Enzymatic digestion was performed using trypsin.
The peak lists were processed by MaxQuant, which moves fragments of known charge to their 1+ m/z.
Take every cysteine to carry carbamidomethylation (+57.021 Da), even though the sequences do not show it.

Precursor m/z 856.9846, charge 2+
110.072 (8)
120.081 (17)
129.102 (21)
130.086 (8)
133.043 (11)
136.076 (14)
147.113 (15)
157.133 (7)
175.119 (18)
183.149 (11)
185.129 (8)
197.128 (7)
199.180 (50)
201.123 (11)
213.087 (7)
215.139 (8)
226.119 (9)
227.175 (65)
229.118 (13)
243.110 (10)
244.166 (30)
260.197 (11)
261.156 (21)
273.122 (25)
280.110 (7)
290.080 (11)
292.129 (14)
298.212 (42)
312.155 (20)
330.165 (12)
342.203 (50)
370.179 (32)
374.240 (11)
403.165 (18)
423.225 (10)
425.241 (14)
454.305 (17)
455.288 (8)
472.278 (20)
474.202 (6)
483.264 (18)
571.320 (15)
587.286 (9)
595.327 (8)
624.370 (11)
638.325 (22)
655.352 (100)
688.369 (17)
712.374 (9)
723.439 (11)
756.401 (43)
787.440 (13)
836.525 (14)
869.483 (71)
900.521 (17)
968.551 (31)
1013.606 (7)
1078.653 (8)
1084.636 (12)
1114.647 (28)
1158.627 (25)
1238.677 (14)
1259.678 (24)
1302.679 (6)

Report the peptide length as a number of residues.
It contains 15 residues.

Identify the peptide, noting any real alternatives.
LLALCEILVSM(ox)PLPK, probability 99%

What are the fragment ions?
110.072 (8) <unknown>
120.081 (17) <unknown>
129.102 (21) <y1-H2O>
130.086 (8) <y1-NH3>
133.043 (11) <imm(C(cam))>
136.076 (14) <unknown>
147.113 (15) <y1>
157.133 (7) <unknown>
175.119 (18) <unknown>
183.149 (11) <unknown>
185.129 (8) <unknown>
197.128 (7) <unknown>
199.180 (50) <a2>
201.123 (11) <unknown>
213.087 (7) <unknown>
215.139 (8) <unknown>
226.119 (9) <unknown>
227.175 (65) <b2>
229.118 (13) <unknown>
243.110 (10) <unknown>
244.166 (30) <y2>
260.197 (11) <unknown>
261.156 (21) <unknown>
273.122 (25) <unknown>
280.110 (7) <unknown>
290.080 (11) <unknown>
292.129 (14) <unknown>
298.212 (42) <b3>
312.155 (20) <unknown>
330.165 (12) <unknown>
342.203 (50) <unknown>
370.179 (32) <unknown>
374.240 (11) <unknown>
403.165 (18) <internal-LCE>
423.225 (10) <unknown>
425.241 (14) <unknown>
454.305 (17) <y4>
455.288 (8) <internal-EILV>
472.278 (20) <unknown>
474.202 (6) <internal-ALCE>
483.264 (18) <unknown>
571.320 (15) <unknown>
587.286 (9) <unknown>
595.327 (8) <unknown>
624.370 (11) <y6-CH4SO>
638.325 (22) <unknown>
655.352 (100) <unknown>
688.369 (17) <y6>
712.374 (9) <unknown>
723.439 (11) <y7-CH4SO>
756.401 (43) <unknown>
787.440 (13) <y7>
836.525 (14) <y8-CH4SO>
869.483 (71) <unknown>
900.521 (17) <y8>
968.551 (31) <unknown>
1013.606 (7) <y9>
1078.653 (8) <y10-CH4SO>
1084.636 (12) <unknown>
1114.647 (28) <unknown>
1158.627 (25) <unknown>
1238.677 (14) <y11-CH4SO>
1259.678 (24) <b11>
1302.679 (6) <y11>

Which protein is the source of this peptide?
Intermembrane lipid transfer protein Vps13 (LOC118268319, A0A9R0EA62, Spodoptera frugiperda), residues 791 to 805; number of other genes with the same peptide: 1.